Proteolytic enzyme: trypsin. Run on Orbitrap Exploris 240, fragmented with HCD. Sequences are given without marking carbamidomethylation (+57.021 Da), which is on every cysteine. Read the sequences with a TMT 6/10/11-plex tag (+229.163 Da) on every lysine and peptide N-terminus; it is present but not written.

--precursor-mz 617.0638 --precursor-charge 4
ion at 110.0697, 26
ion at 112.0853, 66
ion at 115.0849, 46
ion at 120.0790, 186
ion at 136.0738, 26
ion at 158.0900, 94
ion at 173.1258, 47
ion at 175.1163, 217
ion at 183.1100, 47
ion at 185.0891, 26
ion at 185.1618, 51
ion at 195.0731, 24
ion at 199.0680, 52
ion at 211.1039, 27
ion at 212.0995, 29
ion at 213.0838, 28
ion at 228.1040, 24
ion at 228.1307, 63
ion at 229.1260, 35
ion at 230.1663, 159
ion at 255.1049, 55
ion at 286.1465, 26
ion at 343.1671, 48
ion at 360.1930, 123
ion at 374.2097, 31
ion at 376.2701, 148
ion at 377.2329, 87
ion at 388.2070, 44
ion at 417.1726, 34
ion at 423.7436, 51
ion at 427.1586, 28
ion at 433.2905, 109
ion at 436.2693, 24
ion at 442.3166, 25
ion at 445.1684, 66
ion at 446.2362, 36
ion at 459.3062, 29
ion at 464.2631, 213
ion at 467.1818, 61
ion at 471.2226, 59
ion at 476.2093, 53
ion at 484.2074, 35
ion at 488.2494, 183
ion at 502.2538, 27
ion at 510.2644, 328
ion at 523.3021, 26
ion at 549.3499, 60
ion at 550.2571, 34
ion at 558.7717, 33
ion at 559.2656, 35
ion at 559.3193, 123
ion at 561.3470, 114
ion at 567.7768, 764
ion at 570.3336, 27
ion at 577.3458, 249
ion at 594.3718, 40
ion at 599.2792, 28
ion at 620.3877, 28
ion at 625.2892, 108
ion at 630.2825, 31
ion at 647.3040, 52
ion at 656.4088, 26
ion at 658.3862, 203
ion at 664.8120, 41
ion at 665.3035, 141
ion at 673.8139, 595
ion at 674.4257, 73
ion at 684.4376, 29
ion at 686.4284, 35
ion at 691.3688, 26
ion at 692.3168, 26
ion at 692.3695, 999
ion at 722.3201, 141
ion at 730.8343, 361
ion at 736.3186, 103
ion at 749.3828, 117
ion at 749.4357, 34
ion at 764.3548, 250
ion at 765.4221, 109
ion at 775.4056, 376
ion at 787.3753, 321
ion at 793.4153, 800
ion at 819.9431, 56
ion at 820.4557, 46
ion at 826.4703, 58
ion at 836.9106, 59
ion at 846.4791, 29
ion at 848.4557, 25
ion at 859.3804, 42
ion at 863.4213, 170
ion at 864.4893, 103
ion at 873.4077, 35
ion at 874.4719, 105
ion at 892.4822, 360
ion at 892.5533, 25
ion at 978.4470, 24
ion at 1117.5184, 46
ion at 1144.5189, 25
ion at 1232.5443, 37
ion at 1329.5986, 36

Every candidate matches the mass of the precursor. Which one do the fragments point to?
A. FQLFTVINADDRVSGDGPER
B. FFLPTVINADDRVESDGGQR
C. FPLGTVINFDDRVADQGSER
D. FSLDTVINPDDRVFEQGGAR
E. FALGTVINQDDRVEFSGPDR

Selected: D, FSLDTVINPDDRVFEQGGAR.

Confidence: secure, 99%
Peak labels: 692.3695 = b4, 793.4153 = b5, 567.7768 = y10^2, 673.8139 = y12^2, 775.4056 = b5-H2O, 730.8343 = y13^2, 892.4822 = b6, 510.2644 = y9^2, 787.3753 = y14^2, 764.3548 = y7, 577.3458 = b3, 175.1163 = y1, 464.2631 = b2, 120.0790 = immonium F, 488.2494 = y5, 863.4213 = y8, 230.1663 = whole tag, 665.3035 = y12-NH3^2, 722.3201 = y13-NH3^2, 360.1930 = y4, 765.4221 = a5, 625.2892 = y11^2, 874.4719 = b6-H2O, 864.4893 = a6, 158.0900 = y1-NH3, 377.2329 = b1, 112.0853 = immonium R-NH3, 228.1307 = int IN, 549.3499 = a3, 836.9106 = y15^2, 471.2226 = y5-NH3, 343.1671 = y4-NH3, 1117.5184 = y10-NH3, 664.8120 = y12-H2O^2, 1232.5443 = y11-NH3, 1329.5986 = y12-NH3, 559.2656 = y10-NH3^2, 484.2074 = int PDDR, 229.1260 = y2-NH3, 558.7717 = y10-H2O^2, 212.0995 = int NP, 599.2792 = y6-H2O, 213.0838 = int PD, 185.0891 = int PD-CO, 286.1465 = y3-NH3, 436.2693 = a2